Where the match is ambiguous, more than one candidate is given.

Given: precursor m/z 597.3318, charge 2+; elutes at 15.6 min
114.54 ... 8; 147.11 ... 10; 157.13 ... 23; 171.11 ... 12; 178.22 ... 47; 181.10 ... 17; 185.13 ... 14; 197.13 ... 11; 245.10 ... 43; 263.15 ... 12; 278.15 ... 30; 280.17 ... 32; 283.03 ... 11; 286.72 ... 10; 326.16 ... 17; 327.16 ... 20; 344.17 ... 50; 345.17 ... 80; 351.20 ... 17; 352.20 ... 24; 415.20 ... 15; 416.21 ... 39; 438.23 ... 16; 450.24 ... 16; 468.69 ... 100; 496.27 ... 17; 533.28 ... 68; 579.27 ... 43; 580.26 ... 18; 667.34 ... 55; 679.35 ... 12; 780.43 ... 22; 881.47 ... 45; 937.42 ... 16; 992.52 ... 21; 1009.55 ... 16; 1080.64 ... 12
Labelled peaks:
y1 +K	147.11
y3 +QY	438.23
y5 +TQ	667.34
y6 +I	780.43
y7 +T	881.47
y8 +Q	1009.55
b2 +LA	185.13
y8-17	992.52
y8-18^2	496.27
a2	157.13
Suggested sequence: LAQTITQQYK
Conf.: 99%
Molecular formula: C53H88N14O17
Theoretical neutral mass: 1192.6452 Da
Error: +3.2 ppm
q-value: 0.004
Source protein: Uncharacterized protein (I4F81_003209, A0ACC3BSD0)

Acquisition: The sample was obtained from Pyropia haitanensis. Freeze-dried thalli lysed in SDT buffer, acetone-precipitated, trypsin-digested, desalted; peptides fractionated and analysed by nano-LC (Easy-nLC 1200, PepMap C18) MS/MS on an Orbitrap Fusion Lumos; label-free quantification. Sample details: material: thalli; treatment: hydrated (control). Protease: trypsin. These are HCD spectra acquired on Orbitrap Fusion Lumos.